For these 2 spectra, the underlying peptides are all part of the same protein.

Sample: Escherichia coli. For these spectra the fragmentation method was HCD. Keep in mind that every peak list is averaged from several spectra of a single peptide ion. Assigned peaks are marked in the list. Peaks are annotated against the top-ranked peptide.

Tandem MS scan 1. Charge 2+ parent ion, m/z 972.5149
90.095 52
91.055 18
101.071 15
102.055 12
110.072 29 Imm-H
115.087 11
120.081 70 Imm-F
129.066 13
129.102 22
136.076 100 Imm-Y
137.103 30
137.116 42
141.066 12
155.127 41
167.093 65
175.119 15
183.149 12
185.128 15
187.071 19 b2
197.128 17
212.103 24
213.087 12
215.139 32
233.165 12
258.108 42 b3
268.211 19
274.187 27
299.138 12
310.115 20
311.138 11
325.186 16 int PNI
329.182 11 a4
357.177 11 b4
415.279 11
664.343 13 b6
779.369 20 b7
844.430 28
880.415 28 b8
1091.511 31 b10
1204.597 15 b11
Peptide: ADAVLH(+57.02)DTPNILYFIK(+57.02)
ID confidence: 95%

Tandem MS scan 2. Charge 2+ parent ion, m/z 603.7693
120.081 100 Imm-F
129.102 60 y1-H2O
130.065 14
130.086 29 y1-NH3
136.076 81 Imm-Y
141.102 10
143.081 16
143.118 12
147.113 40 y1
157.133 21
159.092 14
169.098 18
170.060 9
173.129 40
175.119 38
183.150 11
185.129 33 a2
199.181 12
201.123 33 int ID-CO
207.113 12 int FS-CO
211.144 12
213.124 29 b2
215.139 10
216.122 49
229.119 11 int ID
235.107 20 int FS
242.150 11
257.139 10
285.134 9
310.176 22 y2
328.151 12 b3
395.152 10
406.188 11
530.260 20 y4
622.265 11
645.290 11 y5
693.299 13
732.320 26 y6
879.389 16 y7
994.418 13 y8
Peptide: (+27.99)-AIDFSDGYYK
ID confidence: 99%

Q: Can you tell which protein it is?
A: Glutamine-binding periplasmic protein (glnH, P0AEQ3).

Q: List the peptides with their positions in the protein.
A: AIDFSDGYYK (100-109), ADAVLHDTPNILYFIK (173-188).

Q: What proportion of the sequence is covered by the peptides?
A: Sequence coverage is 10% (26 of 248 residues).